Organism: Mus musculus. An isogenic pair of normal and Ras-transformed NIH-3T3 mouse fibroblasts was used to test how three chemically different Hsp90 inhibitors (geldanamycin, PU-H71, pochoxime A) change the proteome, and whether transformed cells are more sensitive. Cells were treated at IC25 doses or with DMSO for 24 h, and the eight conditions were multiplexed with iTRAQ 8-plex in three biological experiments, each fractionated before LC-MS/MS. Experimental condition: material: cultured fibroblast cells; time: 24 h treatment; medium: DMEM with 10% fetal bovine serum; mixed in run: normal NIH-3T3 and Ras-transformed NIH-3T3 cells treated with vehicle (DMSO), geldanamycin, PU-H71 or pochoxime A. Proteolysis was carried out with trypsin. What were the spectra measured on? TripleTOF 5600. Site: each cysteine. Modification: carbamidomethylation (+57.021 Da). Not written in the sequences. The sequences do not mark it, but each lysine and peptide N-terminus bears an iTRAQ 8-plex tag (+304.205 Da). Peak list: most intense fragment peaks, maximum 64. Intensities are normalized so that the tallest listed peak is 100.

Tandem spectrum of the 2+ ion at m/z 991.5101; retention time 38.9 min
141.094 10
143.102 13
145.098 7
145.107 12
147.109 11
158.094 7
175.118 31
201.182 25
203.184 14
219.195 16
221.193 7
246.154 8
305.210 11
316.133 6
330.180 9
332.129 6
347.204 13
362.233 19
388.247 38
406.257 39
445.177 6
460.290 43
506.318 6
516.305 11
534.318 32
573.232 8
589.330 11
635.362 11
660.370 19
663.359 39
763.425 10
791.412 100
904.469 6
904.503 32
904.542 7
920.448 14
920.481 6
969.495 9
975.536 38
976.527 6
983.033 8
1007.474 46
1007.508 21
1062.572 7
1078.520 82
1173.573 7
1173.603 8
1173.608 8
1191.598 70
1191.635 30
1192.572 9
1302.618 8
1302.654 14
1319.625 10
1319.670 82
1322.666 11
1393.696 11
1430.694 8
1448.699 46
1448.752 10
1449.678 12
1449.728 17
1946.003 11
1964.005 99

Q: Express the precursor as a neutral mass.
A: Result 1981.006 Da; calc: (m/z − 1.00728) × 2.

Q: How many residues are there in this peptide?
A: The peptide has 15 residues.

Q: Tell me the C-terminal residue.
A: Residue: arginine (R).

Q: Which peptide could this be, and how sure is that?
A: TQEQLASEMAELTAR, 99%

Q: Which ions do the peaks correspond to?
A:
mz,ion
158.09,y1-NH3
175.12,y1
246.15,y2
305.21,cleaved tag
330.18,y3-NH3
332.13,internal EMA
347.20,y3
406.26,b1
460.29,y4
506.32,a2
516.31,b2-H2O
534.32,b2
589.33,y5
635.36,a3
660.37,y6
663.36,b3
763.43,a4
791.41,b4
904.50,b5
920.45,y8
975.54,b6
1007.47,y9
1062.57,b7
1078.52,y10
1173.60,b8-H2O
1191.60,b8
1302.62,y12-NH3
1319.67,y12
1322.67,b9
1393.70,b10
1430.69,y13-H2O
1448.70,y13